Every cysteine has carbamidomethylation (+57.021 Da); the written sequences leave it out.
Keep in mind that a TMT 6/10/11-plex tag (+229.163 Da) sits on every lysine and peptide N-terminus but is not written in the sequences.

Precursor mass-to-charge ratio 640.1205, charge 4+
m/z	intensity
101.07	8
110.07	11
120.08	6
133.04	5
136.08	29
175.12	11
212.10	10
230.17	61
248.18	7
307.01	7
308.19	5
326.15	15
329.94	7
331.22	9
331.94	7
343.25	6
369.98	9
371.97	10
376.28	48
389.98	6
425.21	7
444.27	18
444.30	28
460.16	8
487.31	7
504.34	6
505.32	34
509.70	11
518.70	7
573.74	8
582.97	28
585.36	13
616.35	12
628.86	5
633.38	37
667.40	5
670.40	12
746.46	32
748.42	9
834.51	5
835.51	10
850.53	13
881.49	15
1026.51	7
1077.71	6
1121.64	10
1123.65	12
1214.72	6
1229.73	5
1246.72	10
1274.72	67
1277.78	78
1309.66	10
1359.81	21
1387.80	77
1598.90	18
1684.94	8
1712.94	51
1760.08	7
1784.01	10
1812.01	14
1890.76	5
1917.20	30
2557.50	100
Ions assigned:
y1	376.28
y2	505.32
y3	633.38
y4	746.46
b1	331.22
b2	444.30
b4	670.40
b7	1274.72
b8	1387.80
b10	1598.90
b11	1712.94
b12	1812.01
y2-18	487.31
y3-17	616.35
y3-18^2	308.19
b7-18^2	628.86
a7	1246.72
a8	1359.81
a11	1684.94
a12	1784.01
internal PNN	326.15
internal PNNV	425.21
immonium Q	101.07
immonium C(cam)	133.04
whole tag	230.17
Leading candidate: TLPECSKLPNNVLQEK (0.99)
Chemical formula: C104[13C]12H196N25[15N]3O33S; Explained intensity: 52%; Protein's organism: Homo sapiens; Neutral mass: 2556.453 Da; Residues whose order the peaks leave open: P3-E4, C5-K7, P9-N10

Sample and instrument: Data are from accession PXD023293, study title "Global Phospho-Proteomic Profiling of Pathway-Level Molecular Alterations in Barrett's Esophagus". Source organism: Homo sapiens. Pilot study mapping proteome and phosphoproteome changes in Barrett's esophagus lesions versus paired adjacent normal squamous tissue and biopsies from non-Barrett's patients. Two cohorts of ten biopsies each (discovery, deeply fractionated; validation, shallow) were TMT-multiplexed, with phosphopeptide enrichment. Conditions of this sample: material: esophageal biopsy; multiplexed: Barrett's esophagus, paired adjacent normal and non-Barrett's control biopsies. Proteins were cut into peptides with trypsin. The experiment used Q Exactive HF-X as its mass spectrometer. Note that fragments of known charge are reported as if singly charged.